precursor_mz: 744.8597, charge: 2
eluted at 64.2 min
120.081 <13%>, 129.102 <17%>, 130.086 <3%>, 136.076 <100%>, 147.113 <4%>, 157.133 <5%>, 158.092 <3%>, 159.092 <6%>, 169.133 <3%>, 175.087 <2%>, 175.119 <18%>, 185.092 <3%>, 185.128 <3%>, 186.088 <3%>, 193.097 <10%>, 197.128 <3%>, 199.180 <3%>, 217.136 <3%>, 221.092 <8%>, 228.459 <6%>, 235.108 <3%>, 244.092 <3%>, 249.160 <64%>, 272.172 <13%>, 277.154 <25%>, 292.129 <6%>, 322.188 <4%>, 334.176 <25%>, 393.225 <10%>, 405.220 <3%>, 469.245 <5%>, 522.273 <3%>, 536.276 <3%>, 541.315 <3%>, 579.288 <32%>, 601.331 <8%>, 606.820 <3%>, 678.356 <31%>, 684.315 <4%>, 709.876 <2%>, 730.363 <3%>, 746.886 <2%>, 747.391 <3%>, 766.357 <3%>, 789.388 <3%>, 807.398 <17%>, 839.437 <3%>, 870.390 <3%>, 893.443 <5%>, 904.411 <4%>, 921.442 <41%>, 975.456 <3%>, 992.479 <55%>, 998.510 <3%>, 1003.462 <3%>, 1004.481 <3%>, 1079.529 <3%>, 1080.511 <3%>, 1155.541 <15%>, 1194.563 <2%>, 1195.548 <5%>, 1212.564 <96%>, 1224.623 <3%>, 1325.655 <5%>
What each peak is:
  120.08 imm(F)
  136.08 imm(Y)
  158.09 y1-NH3
  175.12 y1
  186.09 int. AN
  193.10 int. GY-CO
  221.09 int. GY
  235.11 int. YA
  244.09 int. NE
  249.16 a2
  277.15 b2
  292.13 int. GYA
  322.19 y2
  334.18 b3
  393.23 y3
  579.29 y5
  678.36 y6
  789.39 y7-H2O
  807.40 y7
  904.41 y8-NH3
  921.44 y8
  975.46 y9-NH3
  992.48 y9
  1155.54 y10
  1194.56 y11-H2O
  1195.55 y11-NH3
  1212.56 y11
  1325.66 y12
Leading candidate: YLGYANEVGEAFR (very strong)
Mods: none
Molecular formula: C68H97N17O21
Calculated monoisotopic mass: 1487.7045 Da
Error: +0.2 ppm
Protein match: Mitochondrial fission process protein 1 (MTFP1, Q9UDX5)
Species: Homo sapiens
Precursor neutral mass: 1487.705 Da
Order not fixed by the main ion series: G9-E10

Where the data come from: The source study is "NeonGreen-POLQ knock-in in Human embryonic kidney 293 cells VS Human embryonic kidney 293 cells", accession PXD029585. Organism: Homo sapiens. Recorded for this sample: strain: HEK-293T; material: nuclear extract; extract: mNeonGreen-Trap immunoprecipitation. Peptides were produced with trypsin as the protease. How were the spectra acquired? On Orbitrap Exploris 480, using HCD.